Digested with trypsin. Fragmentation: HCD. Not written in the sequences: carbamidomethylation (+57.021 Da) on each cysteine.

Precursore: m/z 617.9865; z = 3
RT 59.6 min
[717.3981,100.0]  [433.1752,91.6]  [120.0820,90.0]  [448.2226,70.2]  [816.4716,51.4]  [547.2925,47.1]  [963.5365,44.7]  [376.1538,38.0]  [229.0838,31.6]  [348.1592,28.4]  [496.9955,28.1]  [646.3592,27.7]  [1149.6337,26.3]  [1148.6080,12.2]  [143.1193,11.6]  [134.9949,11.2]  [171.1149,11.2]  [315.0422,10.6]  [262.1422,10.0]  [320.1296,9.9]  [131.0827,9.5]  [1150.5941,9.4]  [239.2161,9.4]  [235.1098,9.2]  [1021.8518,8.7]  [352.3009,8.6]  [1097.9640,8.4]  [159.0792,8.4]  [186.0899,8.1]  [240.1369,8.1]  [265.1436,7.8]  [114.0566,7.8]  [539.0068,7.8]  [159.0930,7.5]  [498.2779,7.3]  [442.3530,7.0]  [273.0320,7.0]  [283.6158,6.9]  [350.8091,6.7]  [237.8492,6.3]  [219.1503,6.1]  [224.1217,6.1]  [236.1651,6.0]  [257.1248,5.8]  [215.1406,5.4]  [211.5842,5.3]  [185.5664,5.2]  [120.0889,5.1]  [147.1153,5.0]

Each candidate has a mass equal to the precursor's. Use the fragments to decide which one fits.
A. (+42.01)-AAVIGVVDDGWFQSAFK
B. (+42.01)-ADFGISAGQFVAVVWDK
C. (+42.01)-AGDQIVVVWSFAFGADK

B, peptide (+42.01)-ADFGISAGQFVAVVWDK. Matched b and y ions by option: 2 for A, 12 for B and 3 for C.

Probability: 0.99
Matched peaks:
114.0566 → b1
120.0820 → immonium F
131.0827 → SA-CO internal
143.1193 → GI-CO internal
147.1153 → y1
159.0792 → SA internal
159.0930 → immonium W
171.1149 → GI internal
186.0899 → GQ internal
229.0838 → b2
257.1248 → AGQ internal
262.1422 → y2
265.1436 → y4-H2O²⁺
320.1296 → DFG internal
348.1592 → a3
376.1538 → b3
433.1752 → b4
448.2226 → y3
547.2925 → y4
646.3592 → y5
717.3981 → y6
816.4716 → y7
963.5365 → y8